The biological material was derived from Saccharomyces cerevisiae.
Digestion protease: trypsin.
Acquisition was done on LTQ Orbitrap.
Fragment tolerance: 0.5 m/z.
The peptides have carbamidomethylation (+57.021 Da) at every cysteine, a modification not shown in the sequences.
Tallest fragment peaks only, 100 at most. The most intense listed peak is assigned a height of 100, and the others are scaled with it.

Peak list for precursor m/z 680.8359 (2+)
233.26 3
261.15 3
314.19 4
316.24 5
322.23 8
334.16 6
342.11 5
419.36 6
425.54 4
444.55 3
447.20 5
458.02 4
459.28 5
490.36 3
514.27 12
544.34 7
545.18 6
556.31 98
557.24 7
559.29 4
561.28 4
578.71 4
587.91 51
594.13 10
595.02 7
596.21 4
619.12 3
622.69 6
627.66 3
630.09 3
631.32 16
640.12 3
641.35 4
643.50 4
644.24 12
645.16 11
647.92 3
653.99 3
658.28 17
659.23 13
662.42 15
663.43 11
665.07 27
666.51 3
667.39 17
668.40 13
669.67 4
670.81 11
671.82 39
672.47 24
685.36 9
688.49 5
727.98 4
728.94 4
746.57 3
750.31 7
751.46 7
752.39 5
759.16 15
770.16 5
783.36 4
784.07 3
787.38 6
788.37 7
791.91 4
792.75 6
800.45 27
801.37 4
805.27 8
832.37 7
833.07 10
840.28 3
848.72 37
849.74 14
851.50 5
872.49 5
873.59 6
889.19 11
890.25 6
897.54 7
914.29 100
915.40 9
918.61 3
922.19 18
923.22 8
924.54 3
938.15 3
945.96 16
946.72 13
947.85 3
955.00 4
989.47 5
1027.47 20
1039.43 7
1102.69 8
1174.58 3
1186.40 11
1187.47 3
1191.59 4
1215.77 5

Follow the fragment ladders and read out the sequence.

Precursor record: m/z 680.8359 | charge 2+ | neutral mass 1359.657 Da.

From the C-terminus, the y series, with water plus one proton (19.018) as its origin:
y2 322.23: +303.21 = a gap that fits F + R, or M(+15.99) + R (order open)
y3 459.28: +137.05 = H
y4 556.31: +97.03 = P
y5 685.36: +129.05 = E
y6 800.45: +115.09 = D
y7 914.29: +113.84 = N
y8 1027.47: +113.18 = L/I
y9 1174.58: +147.11 = F
Gap between the last y ion and the whole peptide (MH+): 186.08 = a gap that fits W, or A + D, or E + G, or S + V (order open)

b series, N-terminal end first, starting from the mass of a proton (1.007):
b? 334.16: +333.15 = a gap that fits F + W, or M(+15.99) + W (order open)
b? 447.20: +113.04 = L/I
b? 561.28: +114.08 = N
b? 805.27: +243.99 = a gap that fits D + E, or F + P, or L/I + M, or M(+15.99) + P (order open)
b? 1039.43: +234.16 = a gap that fits A + Y, or F + S, or H + P, or M(+15.99) + S (order open)
b? 1186.40: +146.97 = F
The whole peptide (MH+ - H2O) lies 156.25 above the last b ion, matching R

Putting the steps together: <gap 186.08>FLNDEPHFR. This is not a full sequence. I and L are not distinguished.

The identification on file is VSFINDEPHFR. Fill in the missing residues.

186.08: VS, 186.100 by calculation
Whole peptide: calculated 1359.657 Da, measured 1359.657.

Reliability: almost certain
Marked peaks:
316.24  b3-H2O
322.23  y2
334.16  b3
419.36  a4
447.20  b4
459.28  y3
514.27  y8²⁺
544.34  b5-NH3
556.31  y4
557.24  y4 isotope
561.28  b5
587.91  y9²⁺
631.32  y10²⁺
658.28  b6-H2O
667.39  y5-H2O
671.82  precursor-H2O²⁺
685.36  y5
783.36  y6-NH3
787.38  b7-H2O
788.37  b7-NH3
800.45  y6
801.37  y6 isotope
805.27  b7
914.29  y7
915.40  y7 isotope
1027.47  y8
1039.43  b9
1174.58  y9
1186.40  b10
1187.47  b10 isotope